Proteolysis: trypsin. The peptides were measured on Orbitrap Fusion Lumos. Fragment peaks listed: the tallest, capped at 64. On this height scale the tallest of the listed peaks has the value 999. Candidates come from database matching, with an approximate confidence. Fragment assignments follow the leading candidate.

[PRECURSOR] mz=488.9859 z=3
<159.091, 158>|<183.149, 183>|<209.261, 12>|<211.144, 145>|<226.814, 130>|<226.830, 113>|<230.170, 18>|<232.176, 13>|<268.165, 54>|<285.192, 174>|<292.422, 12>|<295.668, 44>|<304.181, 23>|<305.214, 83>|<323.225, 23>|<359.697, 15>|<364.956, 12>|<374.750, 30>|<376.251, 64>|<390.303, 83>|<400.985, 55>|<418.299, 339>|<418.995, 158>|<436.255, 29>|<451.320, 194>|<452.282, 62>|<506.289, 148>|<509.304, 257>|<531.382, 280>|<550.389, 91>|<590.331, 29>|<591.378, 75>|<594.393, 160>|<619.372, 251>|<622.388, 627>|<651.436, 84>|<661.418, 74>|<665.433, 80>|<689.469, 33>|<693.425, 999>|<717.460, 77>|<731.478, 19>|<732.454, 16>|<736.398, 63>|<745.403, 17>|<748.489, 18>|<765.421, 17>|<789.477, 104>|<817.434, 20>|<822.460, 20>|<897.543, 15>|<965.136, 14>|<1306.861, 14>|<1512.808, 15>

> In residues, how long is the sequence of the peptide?
Number of residues: 7.

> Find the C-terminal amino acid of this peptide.
That is lysine (K).

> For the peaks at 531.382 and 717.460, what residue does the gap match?
Gap 186.078: tryptophan (W), residue mass 186.079.

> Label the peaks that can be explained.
{"y1 +K[TMTpro]": 451.320, "y2 +V": 550.389, "y3 +T": 651.436, "y4 +P": 748.489, "y4(2+)": 374.750, "b1 +[TMTpro]-I": 418.299, "b2 +I": 531.382, "b3 +W": 717.460, "a1": 390.303, "a3": 689.469, "Imm-W": 159.091, "intact tag": 305.214}

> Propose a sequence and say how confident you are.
{"[TMTpro]-IIWPTVK[TMTpro]": "confident"}

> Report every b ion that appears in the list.
b1, b2 and b3.

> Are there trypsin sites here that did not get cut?
None.

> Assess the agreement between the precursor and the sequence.
The error is -0.2 ppm, given a calculated m/z of 488.9860.

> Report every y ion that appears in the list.
y1, y2, y3 and y4.